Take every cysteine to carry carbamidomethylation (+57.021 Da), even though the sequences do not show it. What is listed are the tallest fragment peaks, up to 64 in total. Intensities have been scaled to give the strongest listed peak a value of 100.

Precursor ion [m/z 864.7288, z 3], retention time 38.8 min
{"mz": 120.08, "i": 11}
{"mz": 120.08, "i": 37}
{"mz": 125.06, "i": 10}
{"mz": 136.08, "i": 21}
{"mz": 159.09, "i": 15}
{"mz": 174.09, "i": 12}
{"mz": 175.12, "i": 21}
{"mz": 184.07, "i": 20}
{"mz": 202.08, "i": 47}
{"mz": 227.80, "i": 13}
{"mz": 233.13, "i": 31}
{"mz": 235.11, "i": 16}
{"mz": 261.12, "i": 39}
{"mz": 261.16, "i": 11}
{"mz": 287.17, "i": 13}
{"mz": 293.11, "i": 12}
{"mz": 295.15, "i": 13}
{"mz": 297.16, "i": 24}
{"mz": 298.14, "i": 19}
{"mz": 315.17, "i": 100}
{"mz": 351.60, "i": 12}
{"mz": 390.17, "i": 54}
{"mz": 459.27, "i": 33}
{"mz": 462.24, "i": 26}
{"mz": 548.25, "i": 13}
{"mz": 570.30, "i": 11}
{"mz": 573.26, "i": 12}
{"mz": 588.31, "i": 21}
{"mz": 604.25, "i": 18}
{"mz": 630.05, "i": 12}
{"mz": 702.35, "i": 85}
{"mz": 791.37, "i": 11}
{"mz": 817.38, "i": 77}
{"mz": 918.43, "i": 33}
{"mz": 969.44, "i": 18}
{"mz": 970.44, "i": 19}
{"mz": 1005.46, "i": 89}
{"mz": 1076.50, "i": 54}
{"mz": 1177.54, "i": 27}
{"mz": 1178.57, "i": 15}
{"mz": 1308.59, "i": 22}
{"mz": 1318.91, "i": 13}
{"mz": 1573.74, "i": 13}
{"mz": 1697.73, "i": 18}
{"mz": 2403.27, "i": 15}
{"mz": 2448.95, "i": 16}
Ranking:
* NSLFFSAQPYEMTASTN(+0.98)NEGNLR: almost certain
Chemical formula: C111H166N30O40S; Theoretical neutral mass: 2591.1598 Da; Error: +1.8 ppm; Explained intensity: 81%; Bond coverage: 14 of 22; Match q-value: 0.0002; Neutral mass: 2591.165 Da; Stretches of unproven order: N1-S2, F5-Q8, P9-E11, G20-L22
Annotated peaks: [(120.08, "F immonium"), (136.08, "Y immonium"), (174.09, "a_2"), (175.12, "y_1"), (184.07, "b_2-H2O"), (202.08, "b_2"), (233.13, "int(PY-CO)"), (235.11, "int(FS)"), (261.12, "int(PY)"), (261.16, "int(LF)"), (287.17, "a_3"), (293.11, "int(YE)"), (295.15, "int(FF)"), (297.16, "b_3-H2O"), (298.14, "b_3-NH3"), (315.17, "b_3"), (390.17, "int(PYE)"), (459.27, "y_4"), (462.24, "b_4"), (570.30, "y_5-H2O"), (588.31, "y_5"), (702.35, "y_6"), (817.38, "y_7"), (918.43, "y_8"), (1005.46, "y_9"), (1076.50, "y_10"), (1177.54, "y_11"), (1308.59, "y_12"), (1697.73, "y_15")]

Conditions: The protease here was trypsin. MS/MS acquired on Q Exactive.